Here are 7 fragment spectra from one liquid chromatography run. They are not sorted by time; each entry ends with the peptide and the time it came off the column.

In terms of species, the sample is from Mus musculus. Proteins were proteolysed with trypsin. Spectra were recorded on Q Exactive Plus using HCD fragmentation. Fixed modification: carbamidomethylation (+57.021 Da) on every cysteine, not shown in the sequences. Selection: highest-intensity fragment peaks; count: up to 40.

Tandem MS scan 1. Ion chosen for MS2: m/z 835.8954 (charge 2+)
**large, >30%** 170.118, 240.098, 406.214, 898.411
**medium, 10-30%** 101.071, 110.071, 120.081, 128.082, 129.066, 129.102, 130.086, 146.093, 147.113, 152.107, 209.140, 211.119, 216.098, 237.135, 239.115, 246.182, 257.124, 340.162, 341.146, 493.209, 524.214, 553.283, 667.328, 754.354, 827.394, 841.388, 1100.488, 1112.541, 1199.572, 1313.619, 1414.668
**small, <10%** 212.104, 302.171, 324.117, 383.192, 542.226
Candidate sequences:
1) QQTNSK[hydroxyisobutyryl]GSSNFCVK (0.90)
Fragment assignments: [(898.41, "y8"), (240.10, "b2-NH3"), (406.21, "y3"), (553.28, "y4"), (147.11, "y1"), (239.12, "b2-H2O"), (1112.54, "y9"), (754.35, "y6"), (257.12, "b2"), (246.18, "y2"), (1313.62, "y11"), (841.39, "y7"), (1199.57, "y10"), (120.08, "imm(F)"), (827.39, "parent-NH3++"), (1414.67, "y12"), (101.07, "a1"), (129.10, "y1-H2O"), (130.09, "y1-NH3"), (216.10, "int TN"), (341.15, "b3-NH3"), (1100.49, "b10-H2O"), (667.33, "y5"), (340.16, "b3-H2O"), (302.17, "int SK[hydroxyisobutyryl]"), (542.23, "b5-NH3")]
tR = 13.6 min

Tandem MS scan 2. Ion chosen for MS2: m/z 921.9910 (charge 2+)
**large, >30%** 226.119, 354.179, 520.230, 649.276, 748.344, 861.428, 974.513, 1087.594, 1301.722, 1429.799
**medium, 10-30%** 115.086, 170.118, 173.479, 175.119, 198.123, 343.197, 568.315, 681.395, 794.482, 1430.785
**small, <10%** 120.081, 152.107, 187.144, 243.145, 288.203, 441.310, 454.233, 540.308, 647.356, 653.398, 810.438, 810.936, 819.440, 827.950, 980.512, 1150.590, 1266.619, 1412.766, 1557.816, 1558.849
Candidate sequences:
1) TSPQQK[hydroxyisobutyryl]LIIVEGCQR (0.90)
Fragment assignments: [(861.43, "y7"), (1087.59, "y9"), (974.51, "y8"), (748.34, "y6"), (354.18, "int PQQ"), (226.12, "int PQ"), (1301.72, "y10"), (520.23, "y4"), (649.28, "y5"), (1429.80, "y11"), (681.40, "int PQQK[hydroxyisobutyryl]L"), (175.12, "y1"), (343.20, "int QK[hydroxyisobutyryl]"), (198.12, "int PQ-CO"), (794.48, "int PQQK[hydroxyisobutyryl]LI"), (441.31, "int K[hydroxyisobutyryl]LI"), (819.44, "y13-NH3++"), (1412.77, "y11-NH3"), (827.95, "y13++"), (1557.82, "y12")]
tR = 30.6 min

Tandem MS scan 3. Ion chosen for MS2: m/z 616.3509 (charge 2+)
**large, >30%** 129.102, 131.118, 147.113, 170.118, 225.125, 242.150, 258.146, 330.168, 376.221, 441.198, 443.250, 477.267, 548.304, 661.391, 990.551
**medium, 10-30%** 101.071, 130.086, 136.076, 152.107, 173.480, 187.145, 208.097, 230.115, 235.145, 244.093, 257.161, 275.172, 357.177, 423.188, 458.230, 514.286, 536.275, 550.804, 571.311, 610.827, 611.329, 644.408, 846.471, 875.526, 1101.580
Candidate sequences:
1) LQDK[hydroxyisobutyryl]LATTQK (0.90)
Fragment assignments: [(990.55, "y8"), (548.30, "y5"), (661.39, "y6"), (477.27, "y4"), (330.17, "int DK[hydroxyisobutyryl]"), (376.22, "y3"), (242.15, "b2"), (129.10, "y1-H2O"), (225.13, "b2-NH3"), (258.15, "y2-NH3"), (443.25, "int DK[hydroxyisobutyryl]L"), (147.11, "y1"), (875.53, "y7"), (1101.58, "y9-NH3"), (357.18, "b3"), (275.17, "y2"), (257.16, "y2-H2O"), (244.09, "int QD"), (101.07, "imm(Q)"), (550.80, "y9-H2O++"), (230.12, "int TQ"), (514.29, "int DK[hydroxyisobutyryl]LA"), (130.09, "y1-NH3"), (571.31, "b4")]
tR = 14.6 min

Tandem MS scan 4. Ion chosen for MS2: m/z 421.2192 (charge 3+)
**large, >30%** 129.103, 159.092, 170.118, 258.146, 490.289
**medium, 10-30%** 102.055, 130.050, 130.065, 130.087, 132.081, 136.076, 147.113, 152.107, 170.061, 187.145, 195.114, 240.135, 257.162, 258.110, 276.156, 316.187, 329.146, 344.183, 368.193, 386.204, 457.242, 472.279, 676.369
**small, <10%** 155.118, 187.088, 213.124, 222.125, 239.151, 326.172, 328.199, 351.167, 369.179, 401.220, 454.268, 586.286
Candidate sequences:
1) KQEAEWK[hydroxyisobutyryl]EK (0.90)
Fragment assignments: [(159.09, "imm(W)"), (490.29, "y3"), (129.10, "y1-H2O"), (258.15, "y2-H2O"), (276.16, "y2"), (240.14, "b2-NH3"), (386.20, "b3"), (457.24, "b4"), (147.11, "y1"), (676.37, "y4"), (130.09, "y1-NH3"), (316.19, "int K[hydroxyisobutyryl]E-CO"), (257.16, "b2"), (472.28, "y3-H2O"), (329.15, "int QEA"), (344.18, "int K[hydroxyisobutyryl]E"), (368.19, "b3-H2O"), (102.06, "imm(E)"), (258.11, "int QE"), (239.15, "b2-H2O"), (401.22, "int WK[hydroxyisobutyryl]"), (586.29, "b5"), (326.17, "int K[hydroxyisobutyryl]E-H2O"), (369.18, "b3-NH3")]
tR = 9.2 min

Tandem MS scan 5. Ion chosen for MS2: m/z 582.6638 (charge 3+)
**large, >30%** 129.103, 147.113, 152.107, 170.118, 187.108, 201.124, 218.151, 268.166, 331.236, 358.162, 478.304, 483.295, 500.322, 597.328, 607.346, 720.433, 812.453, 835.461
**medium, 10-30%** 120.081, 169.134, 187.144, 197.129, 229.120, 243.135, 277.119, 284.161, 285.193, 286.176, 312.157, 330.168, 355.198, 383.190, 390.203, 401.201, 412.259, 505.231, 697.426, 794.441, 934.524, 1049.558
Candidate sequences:
1) KSPVAK[hydroxyisobutyryl]DVDLEFLAK (0.90)
Fragment assignments: [(835.46, "y7"), (812.45, "b7"), (129.10, "y1-H2O"), (358.16, "int DLE"), (218.15, "y2"), (478.30, "y4"), (720.43, "y6"), (201.12, "y2-NH3"), (607.35, "y5"), (331.24, "y3"), (483.30, "b5"), (268.17, "int PVA"), (147.11, "y1"), (597.33, "int PVAK[hydroxyisobutyryl]D"), (505.23, "int DLEF"), (1049.56, "y9"), (229.12, "int DL"), (243.14, "int LE"), (355.20, "int SPVA"), (390.20, "int LEF"), (120.08, "imm(F)"), (169.13, "int PV-CO"), (197.13, "int PV"), (934.52, "y8"), (330.17, "int K[hydroxyisobutyryl]D"), (284.16, "int SPV"), (412.26, "b4"), (285.19, "a3"), (277.12, "int EF"), (286.18, "int AK[hydroxyisobutyryl]"), (794.44, "b7-H2O"), (697.43, "b6")]
tR = 33.3 min

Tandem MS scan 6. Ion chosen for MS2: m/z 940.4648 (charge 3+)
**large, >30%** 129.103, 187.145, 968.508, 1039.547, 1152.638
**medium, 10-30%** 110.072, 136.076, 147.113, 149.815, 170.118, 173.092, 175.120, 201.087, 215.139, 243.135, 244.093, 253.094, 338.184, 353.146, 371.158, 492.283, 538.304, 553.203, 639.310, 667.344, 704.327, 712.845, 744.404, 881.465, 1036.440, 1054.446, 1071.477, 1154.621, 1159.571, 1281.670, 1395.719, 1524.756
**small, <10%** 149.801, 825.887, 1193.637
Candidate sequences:
1) EATSLHDANDKLENELASK[hydroxyisobutyryl]ESLYR (0.90)
Fragment assignments: [(1039.55, "y8"), (968.51, "y7"), (1152.64, "y9"), (1395.72, "y11"), (110.07, "imm(H)"), (1054.45, "b10"), (538.30, "y4"), (175.12, "y1"), (1281.67, "y10"), (639.31, "b6"), (667.34, "y5"), (881.47, "y6"), (201.09, "b2"), (1036.44, "b10-H2O"), (1524.76, "y12"), (173.09, "a2"), (136.08, "imm(Y)"), (338.18, "y2"), (253.09, "int HD"), (371.16, "b4-H2O"), (244.09, "int EN"), (712.85, "b13++"), (704.33, "b13-NH3++"), (215.14, "int LE-CO"), (1159.57, "y19++"), (243.14, "int LE")]
tR = 32.1 min

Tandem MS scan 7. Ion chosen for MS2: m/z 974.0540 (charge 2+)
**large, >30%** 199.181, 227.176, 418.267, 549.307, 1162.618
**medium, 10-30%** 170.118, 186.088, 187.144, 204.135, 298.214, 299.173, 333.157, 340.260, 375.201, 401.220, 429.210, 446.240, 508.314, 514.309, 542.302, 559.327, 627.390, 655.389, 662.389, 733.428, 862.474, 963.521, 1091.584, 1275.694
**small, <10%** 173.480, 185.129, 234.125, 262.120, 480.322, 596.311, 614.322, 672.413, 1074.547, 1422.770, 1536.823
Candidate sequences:
1) ILLANFLAQTEALMK[hydroxyisobutyryl]GK (0.90)
Fragment assignments: [(227.18, "b2"), (199.18, "a2"), (418.27, "y3"), (549.31, "y4"), (1162.62, "y10"), (963.52, "y8"), (733.43, "y6"), (446.24, "int LANF"), (340.26, "b3"), (333.16, "int ANF"), (1275.69, "y11"), (662.39, "y5"), (1091.58, "y9"), (299.17, "int LAN"), (204.14, "y2"), (508.31, "b5-NH3"), (186.09, "int AN"), (862.47, "y7"), (375.20, "int NFL"), (298.21, "int LLA"), (655.39, "b6-NH3"), (262.12, "int NF"), (672.41, "b6"), (1074.55, "y9-NH3"), (1536.82, "y13"), (185.13, "int LA"), (234.13, "int NF-CO"), (1422.77, "y12")]
tR = 53.0 min